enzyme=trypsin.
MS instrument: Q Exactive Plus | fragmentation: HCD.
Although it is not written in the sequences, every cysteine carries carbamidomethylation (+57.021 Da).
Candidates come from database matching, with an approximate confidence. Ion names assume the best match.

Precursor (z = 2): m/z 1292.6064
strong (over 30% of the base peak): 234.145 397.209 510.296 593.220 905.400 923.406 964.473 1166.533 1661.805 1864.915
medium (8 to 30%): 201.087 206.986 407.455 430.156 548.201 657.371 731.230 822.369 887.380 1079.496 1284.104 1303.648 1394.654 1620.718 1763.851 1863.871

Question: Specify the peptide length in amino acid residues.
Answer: The peptide is 23 residues long.

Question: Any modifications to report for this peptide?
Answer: None.

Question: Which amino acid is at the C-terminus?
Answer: Residue: lysine (K).

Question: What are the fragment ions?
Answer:
  201.087 b2
  234.145 y2
  397.209 y3
  430.156 b4
  510.296 y4
  593.220 b5
  657.371 y5
  822.369 b7
  905.400 b8-H2O
  923.406 b8
  964.473 y8
  1079.496 y9
  1166.533 y10
  1284.104 prec-NH3²⁺
  1303.648 b12
  1394.654 y12
  1620.718 b15
  1661.805 y15
  1863.871 y17

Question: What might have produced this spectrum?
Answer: AEDNYKTTPAVLDSDGSYFLYSK [secure, 99%]

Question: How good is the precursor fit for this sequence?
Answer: Calc. m/z 1292.6081, error -1.3 ppm.